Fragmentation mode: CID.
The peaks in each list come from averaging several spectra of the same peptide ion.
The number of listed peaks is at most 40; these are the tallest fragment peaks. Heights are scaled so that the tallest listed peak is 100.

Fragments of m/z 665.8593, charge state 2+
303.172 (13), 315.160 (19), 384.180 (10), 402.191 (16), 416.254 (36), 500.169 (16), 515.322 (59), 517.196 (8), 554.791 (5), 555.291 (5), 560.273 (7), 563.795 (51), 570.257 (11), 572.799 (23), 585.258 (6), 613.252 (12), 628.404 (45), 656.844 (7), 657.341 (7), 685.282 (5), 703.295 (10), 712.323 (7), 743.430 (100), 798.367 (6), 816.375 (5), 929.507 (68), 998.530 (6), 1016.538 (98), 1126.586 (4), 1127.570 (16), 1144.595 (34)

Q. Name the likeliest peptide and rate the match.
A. SVQSWDIVIQR
Confidence: confident

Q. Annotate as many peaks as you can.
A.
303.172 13 y_2
315.160 19 b_3
384.180 10 b_4-H2O
402.191 16 b_4
416.254 36 y_3
500.169 16 ?
515.322 59 y_4
517.196 8 internal-QSWD
554.791 5 ?
555.291 5 ?
560.273 7 ?
563.795 51 y_9-H2O^2
570.257 11 b_5-H2O
572.799 23 y_9^2
585.258 6 ?
613.252 12 ?
628.404 45 y_5
656.844 7 precursor-H2O^2
657.341 7 precursor-NH3^2
685.282 5 b_6-H2O
703.295 10 b_6
712.323 7 ?
743.430 100 y_6
798.367 6 b_7-H2O
816.375 5 b_7
929.507 68 y_7
998.530 6 y_8-H2O
1016.538 98 y_8
1126.586 4 y_9-H2O
1127.570 16 y_9-NH3
1144.595 34 y_9

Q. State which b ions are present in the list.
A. b3, b4, b6 and b7.

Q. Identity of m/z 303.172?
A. The peak at m/z 303.172 belongs to y_2, i.e. the last 2 residues (QR), charge 1+.

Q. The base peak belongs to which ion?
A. The signal at m/z 743.430 is annotated y_6: the last 6 residues (DIVIQR), charge 1+.

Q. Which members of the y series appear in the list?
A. y2, y3, y4, y5, y6, y7, y8 and y9.